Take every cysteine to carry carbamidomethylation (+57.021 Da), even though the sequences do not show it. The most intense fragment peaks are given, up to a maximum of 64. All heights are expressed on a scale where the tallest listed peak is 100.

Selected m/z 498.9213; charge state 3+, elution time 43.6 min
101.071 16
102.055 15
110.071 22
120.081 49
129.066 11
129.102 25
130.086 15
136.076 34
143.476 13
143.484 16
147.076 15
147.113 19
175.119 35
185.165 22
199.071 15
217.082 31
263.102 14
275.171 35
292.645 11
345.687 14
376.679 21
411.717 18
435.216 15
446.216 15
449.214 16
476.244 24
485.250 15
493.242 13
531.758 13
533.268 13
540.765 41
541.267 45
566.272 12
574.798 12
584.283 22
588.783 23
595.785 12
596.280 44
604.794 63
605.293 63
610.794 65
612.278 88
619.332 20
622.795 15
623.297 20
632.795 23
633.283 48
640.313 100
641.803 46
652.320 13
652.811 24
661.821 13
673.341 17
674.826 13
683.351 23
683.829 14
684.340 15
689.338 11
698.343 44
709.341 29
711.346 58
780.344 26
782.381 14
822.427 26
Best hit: VLQAQALELTDAGK, carrying a calcium ion in place of two protons (+37.947 Da) at an undetermined site (very low)
Annotated peaks: imm(Q) 101.071; y1-H2O 129.102; y1-NH3 130.086; y1 147.113; a2 185.165; y3 275.171; precursor-NH3^3 493.242; y12-H2O^2 632.795; y12-NH3^2 633.283; y12^2 641.803; y13-H2O^2 689.338; y13^2 698.343

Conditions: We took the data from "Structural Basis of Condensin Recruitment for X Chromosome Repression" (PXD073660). The sample originates from Caenorhabditis elegans. Recorded for this sample: treatment: BS3 cross-linking; dose: 0.5 mM BS3; extract: in-gel trypsin digest of cross-linked bands. For digestion, trypsin was used. The peptides were measured on Orbitrap Ascend.